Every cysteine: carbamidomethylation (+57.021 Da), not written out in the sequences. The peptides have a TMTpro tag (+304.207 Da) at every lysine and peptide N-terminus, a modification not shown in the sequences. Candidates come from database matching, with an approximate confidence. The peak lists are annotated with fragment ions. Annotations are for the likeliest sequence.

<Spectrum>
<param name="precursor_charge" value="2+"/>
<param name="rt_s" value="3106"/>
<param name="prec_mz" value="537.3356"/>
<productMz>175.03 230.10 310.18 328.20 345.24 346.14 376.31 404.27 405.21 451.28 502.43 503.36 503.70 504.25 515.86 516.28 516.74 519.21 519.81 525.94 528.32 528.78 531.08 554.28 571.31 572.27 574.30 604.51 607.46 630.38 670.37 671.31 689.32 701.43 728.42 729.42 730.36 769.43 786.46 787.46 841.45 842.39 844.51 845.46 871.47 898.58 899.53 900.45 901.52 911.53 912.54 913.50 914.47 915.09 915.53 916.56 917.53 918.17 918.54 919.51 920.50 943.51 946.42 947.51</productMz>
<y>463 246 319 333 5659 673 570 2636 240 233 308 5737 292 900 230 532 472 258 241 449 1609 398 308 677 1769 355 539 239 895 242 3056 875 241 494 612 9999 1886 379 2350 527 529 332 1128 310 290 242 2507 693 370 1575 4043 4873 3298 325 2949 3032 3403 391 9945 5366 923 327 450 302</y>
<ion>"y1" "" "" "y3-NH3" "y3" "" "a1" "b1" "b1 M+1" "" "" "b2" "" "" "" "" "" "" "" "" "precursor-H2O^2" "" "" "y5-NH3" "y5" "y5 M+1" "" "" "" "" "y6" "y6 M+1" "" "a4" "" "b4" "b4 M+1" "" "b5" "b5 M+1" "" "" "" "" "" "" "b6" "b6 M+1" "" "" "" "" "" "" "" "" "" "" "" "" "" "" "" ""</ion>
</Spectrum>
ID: VVPEGIR - 98%
Molecular formula: C42[13C]7H85N11[15N]2O13; Theoretical neutral mass: 1072.6565 Da; Explained intensity: 44%; Backbone bonds with an ion: 5 of 6; Residues whose order the peaks leave open: P3-E4

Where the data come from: Species of origin: Macaca mulatta. Proteins were cut into peptides with trypsin. Acquisition was done on Orbitrap Fusion. Expect fragment mass errors of up to 0.5 m/z.